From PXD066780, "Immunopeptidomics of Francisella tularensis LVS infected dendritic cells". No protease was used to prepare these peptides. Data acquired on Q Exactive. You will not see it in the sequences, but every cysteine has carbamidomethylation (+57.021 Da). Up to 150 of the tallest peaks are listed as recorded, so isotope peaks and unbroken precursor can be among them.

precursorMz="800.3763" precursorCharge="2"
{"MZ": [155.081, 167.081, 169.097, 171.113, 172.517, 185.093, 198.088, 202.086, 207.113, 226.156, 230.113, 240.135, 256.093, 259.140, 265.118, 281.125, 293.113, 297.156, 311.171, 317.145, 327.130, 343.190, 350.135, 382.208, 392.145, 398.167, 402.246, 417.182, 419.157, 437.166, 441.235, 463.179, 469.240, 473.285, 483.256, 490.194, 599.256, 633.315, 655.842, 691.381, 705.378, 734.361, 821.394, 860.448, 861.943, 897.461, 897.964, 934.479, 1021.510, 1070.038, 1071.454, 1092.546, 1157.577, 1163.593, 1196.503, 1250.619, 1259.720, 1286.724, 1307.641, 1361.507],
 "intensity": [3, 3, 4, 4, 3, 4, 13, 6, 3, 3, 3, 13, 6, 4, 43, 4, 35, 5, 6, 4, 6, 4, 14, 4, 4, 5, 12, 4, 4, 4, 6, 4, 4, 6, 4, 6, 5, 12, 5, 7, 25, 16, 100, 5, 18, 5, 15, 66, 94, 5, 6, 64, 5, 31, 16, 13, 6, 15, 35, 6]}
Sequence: YEGSAASISTCAGLRG [0.99]
Modifications: only the fixed ones | Molecular formula: C65H106N20O25S | Calculated mass: 1598.7359 Da | Precursor error: +1.4 ppm | Bonds covered: 11 of 15 | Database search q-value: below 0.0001 | Protein: Disintegrin and metalloproteinase domain-containing protein 8 (Adam8, Q05910) | Taxon: Mus musculus | Neutral mass: 1598.738 Da
Annotated peaks: 171.113 -> int GL, 230.113 -> int SAA, 265.118 -> a2, 293.113 -> b2, 317.145 -> int SAAS, 350.135 -> b3, 402.246 -> y4, 419.157 -> b4-H2O, 437.166 -> b4, 473.285 -> y5, 490.194 -> b5-H2O, 633.315 -> y6, 734.361 -> y7, 821.394 -> y8, 934.479 -> y9, 1021.510 -> y10, 1092.546 -> y11, 1163.593 -> y12, 1250.619 -> y13, 1307.641 -> y14